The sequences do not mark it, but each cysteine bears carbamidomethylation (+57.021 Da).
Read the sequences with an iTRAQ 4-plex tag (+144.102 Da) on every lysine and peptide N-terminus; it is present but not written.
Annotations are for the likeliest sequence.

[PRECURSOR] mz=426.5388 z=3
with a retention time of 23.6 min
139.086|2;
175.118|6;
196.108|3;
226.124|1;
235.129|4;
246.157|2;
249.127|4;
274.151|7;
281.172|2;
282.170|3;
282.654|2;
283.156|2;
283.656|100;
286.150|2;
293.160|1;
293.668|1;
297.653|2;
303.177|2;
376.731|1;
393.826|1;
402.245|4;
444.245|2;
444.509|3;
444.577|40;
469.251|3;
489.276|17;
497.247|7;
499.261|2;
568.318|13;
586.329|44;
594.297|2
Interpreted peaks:
mz,ion
586.329,y5
489.276,y4
568.318,y5-H2O
274.151,b1
497.247,b4-H3PO4
175.118,y1
402.245,y3
286.150,y2-NH3
246.157,a1
594.297,b5-H3PO4
303.177,y2
293.668,y5++
Possible peptides:
- EPGS(ph)PPSVQR | 99%
PTMs: phosphorylation on S4
Molecular formula: C48[13C]3H85N15[15N]O20P
Precursor error: +0.9 ppm
Share of listed intensity explained: 37%
Cleavages seen: 6 of 9
Protein: Coiled-coil domain-containing protein 86 (CCDC86, Q9H6F5)
Residues: 44-53
Protein's organism: Homo sapiens
Neutral mass: 1276.595 Da

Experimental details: Material from Homo sapiens was analysed. Sample conditions: strain: HCT116; material: cells; extract: IMAC phosphopeptide enrichment; itraq mix: metastatic clone (116, 117) and non-metastatic parent clone (114, 115). The protease used was trypsin. What were the spectra measured on? LTQ Orbitrap Velos.